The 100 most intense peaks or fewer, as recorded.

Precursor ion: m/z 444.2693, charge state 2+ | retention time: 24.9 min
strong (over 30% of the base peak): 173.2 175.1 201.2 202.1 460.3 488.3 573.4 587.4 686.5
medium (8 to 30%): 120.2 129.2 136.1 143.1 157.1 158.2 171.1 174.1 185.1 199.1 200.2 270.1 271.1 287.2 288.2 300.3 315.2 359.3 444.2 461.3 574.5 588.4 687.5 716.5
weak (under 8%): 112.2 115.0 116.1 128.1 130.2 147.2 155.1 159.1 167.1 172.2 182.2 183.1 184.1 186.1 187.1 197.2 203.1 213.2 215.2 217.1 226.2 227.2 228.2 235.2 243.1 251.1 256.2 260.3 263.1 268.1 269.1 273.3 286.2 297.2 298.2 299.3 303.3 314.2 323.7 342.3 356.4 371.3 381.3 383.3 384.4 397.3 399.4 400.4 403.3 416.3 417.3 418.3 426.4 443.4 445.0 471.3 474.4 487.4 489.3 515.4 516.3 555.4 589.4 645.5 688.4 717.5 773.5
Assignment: SNIITAIR - 99%
Modifications: none
Molecular formula: C38H70N12O12
Calculated mass: 886.5236 Da
Mass error: +0.5 ppm
Bond coverage: 6 of 7
Protein: Lysine--tRNA ligase (lysS, P57512)
Residues: 188-195
Stretches of unproven order: S1-N2
Fragment ions:
ion	m/z
y1-18	157.1
y1	175.1
b2-17	185.1
b2	202.1
a3	287.2
y2	288.2
b3-18	297.2
b3-17	298.2
b3	315.2
y3	359.3
y4	460.3
y4+i	461.3
y5-18	555.4
y5	573.4
y5+i	574.5
y6	686.5
y6+i	687.5

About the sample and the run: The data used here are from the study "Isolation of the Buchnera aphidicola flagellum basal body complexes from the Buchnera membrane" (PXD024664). The sample analysed here came from Buchnera aphidicola str. APS (Acyrthosiphon pisum). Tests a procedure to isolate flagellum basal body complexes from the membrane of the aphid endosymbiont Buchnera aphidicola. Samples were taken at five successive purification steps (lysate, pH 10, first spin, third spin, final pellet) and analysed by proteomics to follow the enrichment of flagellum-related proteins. Recorded for this sample: strain: APS (symbiont of Acyrthosiphon pisum); material: Buchnera cells isolated from pea aphids; host: Acyrthosiphon pisum line LSR1, 4th instar. Peptides were produced with trypsin as the protease. Tandem mass spectra were obtained on Orbitrap Fusion. Low-resolution MS/MS; allow 0.5 m/z on fragment masses.